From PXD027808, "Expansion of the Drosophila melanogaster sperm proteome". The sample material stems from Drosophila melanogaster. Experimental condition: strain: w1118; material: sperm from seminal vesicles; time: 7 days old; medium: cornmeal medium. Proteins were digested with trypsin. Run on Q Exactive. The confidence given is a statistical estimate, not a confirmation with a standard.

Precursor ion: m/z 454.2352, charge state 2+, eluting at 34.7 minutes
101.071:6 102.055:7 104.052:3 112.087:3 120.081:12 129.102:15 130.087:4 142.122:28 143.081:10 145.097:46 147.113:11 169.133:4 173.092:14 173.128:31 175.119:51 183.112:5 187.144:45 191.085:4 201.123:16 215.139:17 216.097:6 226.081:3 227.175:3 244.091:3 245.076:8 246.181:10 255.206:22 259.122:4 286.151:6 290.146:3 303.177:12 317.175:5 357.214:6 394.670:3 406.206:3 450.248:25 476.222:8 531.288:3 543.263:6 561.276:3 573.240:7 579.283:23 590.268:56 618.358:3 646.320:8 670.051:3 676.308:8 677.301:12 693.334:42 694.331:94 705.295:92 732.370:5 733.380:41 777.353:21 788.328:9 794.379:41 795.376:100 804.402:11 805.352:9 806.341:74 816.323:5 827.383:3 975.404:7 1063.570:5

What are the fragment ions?
mz,ion
175.119,y1
303.177,y2
450.248,y3
579.283,y4
290.146,y4^2
693.334,y5
794.379,y6
215.139,b2
286.151,y2-NH3
561.276,y4-H2O
676.308,y5-NH3
777.353,y6-NH3
187.144,a2
101.071,Q immonium
102.055,E immonium
112.087,R-NH3 immonium
120.081,F immonium

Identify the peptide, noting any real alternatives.
#1 ITNEFQR | very high

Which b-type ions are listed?
b2.

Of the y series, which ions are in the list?
y1, y2, y3, y4, y5 and y6.